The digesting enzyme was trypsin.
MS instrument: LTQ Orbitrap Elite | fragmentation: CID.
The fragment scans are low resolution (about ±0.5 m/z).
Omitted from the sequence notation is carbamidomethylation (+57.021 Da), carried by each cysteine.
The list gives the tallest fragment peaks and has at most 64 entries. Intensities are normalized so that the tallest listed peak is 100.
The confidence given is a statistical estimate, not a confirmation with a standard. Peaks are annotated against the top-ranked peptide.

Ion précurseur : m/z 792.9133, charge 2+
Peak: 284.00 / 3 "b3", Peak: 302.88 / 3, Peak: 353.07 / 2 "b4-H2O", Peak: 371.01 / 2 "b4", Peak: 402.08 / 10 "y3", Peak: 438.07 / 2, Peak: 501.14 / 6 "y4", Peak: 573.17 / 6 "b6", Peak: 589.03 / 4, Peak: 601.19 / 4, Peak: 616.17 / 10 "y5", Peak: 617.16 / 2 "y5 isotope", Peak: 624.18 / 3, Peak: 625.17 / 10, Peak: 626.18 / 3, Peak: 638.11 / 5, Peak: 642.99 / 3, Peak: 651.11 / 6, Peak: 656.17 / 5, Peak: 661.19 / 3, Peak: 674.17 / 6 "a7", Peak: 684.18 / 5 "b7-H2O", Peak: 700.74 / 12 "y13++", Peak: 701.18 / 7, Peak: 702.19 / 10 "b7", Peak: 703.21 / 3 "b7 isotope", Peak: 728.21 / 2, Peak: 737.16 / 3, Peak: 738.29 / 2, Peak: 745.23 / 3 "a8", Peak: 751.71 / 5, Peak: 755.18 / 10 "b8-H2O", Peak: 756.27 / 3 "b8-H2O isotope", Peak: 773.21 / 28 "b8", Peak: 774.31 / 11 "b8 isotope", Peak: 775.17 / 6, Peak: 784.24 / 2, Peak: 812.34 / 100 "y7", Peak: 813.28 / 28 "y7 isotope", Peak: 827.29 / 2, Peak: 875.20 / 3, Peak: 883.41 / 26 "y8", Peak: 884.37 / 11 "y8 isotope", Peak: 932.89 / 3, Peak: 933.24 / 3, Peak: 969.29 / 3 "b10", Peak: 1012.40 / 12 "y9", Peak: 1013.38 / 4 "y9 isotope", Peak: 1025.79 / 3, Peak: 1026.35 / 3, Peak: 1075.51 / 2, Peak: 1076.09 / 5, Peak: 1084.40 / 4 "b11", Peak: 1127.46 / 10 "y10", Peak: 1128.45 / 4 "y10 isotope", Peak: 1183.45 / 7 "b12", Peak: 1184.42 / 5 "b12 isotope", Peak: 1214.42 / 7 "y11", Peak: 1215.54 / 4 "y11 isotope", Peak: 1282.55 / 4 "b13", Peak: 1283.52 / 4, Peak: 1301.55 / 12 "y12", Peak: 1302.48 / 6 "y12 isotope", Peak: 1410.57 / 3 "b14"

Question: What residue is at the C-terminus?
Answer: Arginine, i.e. R.

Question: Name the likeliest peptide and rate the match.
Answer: ALVSSDEAPVDVVQR (99%)

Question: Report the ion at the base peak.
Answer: Ion: y7. m/z: 812.34. Corresponds to the last 7 residues (PVDVVQR), charge 1+.

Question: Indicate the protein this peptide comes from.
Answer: Sporulation protein (EHI47_09700, A0A444I522, Rhizobium leguminosarum), residues 757 to 771 (other genes whose proteins hold it: 22).